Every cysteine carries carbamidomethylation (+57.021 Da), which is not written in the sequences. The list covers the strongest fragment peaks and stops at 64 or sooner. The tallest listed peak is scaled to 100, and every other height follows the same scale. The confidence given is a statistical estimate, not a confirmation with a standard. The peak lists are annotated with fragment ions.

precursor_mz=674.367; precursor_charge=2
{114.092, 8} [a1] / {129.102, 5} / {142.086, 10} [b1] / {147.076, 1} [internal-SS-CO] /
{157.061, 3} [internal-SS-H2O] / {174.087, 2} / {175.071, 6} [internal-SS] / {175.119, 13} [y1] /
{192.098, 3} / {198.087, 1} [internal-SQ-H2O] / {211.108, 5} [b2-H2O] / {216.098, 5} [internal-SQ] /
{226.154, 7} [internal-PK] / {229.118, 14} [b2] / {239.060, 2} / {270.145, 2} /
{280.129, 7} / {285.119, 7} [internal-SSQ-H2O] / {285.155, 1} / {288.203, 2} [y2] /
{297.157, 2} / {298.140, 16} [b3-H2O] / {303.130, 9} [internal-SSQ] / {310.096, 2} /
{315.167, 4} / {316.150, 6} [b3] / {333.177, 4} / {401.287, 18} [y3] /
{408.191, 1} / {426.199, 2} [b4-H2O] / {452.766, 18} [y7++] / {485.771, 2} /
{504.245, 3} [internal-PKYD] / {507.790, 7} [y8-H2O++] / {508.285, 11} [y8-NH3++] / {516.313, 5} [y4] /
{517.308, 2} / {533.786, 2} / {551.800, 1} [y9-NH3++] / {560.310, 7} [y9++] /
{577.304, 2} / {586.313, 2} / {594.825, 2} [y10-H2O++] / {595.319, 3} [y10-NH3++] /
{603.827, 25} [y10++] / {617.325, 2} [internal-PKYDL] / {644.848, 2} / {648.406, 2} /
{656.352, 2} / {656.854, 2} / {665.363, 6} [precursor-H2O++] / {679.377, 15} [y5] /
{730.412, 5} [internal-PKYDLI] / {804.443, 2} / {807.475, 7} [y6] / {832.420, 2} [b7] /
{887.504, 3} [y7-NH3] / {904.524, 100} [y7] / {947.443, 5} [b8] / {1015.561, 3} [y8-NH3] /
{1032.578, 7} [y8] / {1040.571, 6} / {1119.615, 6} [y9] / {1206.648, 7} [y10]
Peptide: [+42.0106]-VSSQPKYDLIR
Match probability: 0.99
PTMs: acetylation on the N-terminus
Chemical formula: C60H98N16O19
Explained intensity: 86%
Precursor neutral mass: 1346.719 Da
Stretches of unproven order: none

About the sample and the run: Sample from Homo sapiens. Protease used: trypsin. The technique used to fragment the peptides was HCD.